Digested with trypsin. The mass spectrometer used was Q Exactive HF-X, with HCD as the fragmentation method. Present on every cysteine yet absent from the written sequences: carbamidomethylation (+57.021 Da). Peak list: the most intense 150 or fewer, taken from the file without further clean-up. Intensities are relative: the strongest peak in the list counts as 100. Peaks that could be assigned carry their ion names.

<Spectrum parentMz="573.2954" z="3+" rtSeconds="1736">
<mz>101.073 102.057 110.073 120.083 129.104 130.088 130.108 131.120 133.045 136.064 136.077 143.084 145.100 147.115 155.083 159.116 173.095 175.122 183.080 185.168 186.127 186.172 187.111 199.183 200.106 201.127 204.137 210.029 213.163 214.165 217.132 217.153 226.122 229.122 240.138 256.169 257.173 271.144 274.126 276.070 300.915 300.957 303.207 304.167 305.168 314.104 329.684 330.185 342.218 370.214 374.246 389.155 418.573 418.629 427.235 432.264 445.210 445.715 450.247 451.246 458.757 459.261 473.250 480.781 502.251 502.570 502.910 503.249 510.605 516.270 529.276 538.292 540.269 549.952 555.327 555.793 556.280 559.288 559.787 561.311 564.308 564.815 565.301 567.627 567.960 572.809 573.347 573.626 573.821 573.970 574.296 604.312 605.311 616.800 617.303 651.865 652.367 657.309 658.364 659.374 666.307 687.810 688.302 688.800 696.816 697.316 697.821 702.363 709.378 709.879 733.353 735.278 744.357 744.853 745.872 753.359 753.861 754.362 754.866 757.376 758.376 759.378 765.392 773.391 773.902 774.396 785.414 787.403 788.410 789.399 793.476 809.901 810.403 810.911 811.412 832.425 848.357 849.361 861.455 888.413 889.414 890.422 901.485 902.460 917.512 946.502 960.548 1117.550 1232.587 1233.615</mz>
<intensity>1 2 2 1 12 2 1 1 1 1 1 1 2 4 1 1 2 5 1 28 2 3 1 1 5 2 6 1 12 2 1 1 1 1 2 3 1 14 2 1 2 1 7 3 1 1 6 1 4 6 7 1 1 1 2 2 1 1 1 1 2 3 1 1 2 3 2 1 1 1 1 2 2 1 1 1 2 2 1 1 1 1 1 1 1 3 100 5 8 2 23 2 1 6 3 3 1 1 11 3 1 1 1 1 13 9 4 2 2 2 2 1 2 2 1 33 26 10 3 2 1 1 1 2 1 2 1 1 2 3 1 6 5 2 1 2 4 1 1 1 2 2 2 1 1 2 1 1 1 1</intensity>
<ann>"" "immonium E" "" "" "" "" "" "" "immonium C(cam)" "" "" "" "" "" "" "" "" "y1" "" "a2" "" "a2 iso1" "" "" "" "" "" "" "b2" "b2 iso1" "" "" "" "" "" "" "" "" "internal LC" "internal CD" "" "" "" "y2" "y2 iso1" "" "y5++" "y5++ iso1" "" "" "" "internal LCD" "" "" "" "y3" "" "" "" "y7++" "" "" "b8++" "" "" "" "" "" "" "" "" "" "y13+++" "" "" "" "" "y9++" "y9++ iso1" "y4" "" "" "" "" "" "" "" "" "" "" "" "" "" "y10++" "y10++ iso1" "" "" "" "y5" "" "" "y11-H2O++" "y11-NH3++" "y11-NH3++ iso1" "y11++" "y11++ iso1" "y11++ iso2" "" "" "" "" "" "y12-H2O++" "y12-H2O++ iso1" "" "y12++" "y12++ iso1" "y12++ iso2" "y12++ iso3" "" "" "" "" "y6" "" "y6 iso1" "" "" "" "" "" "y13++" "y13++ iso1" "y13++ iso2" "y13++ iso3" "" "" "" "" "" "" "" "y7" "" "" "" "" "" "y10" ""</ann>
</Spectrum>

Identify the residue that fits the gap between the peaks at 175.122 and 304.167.
Gap 129.045: glutamate (E), residue mass 129.043.

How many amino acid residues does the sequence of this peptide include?
Length: 14 residues.

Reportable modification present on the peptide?
Modifications to report: none.

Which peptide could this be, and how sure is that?
- VILCDSEKDPEKER (almost certain)